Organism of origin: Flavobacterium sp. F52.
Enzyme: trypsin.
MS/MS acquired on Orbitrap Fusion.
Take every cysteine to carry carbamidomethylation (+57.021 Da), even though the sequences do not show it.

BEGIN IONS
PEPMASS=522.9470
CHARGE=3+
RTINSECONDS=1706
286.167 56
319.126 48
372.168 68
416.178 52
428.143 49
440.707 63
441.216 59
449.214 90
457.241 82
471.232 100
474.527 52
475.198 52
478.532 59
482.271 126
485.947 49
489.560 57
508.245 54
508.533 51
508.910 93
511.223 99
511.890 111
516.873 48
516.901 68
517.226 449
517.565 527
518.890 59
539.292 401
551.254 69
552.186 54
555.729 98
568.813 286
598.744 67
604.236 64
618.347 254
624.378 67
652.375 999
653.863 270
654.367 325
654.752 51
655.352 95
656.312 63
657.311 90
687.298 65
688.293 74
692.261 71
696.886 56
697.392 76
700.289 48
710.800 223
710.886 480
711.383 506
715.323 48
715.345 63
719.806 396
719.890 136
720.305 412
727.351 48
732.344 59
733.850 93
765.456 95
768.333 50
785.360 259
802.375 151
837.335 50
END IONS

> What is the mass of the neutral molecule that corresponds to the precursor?
With 1.00728 as the proton mass, (m/z − 1.00728) × 3 = 1565.819 Da.

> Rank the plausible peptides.
RPIDGLIAYHVANQ
Confidence in the match: confident, 99%
Other possibilities: none

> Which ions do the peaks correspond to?
802.375: y7, 482.271: b4, 539.292: b5, 652.375: b6, 765.456: b7, 568.813: b10++, 618.347: b11++, 653.863: b12++, 710.886: b13++, 551.254: y5-NH3, 785.360: y7-NH3, 624.378: a6, 372.168: int. AYH, 471.232: int. AYHV, 654.367: b12++ M+1, 711.383: b13++ M+1

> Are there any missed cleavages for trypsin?
No missed sites.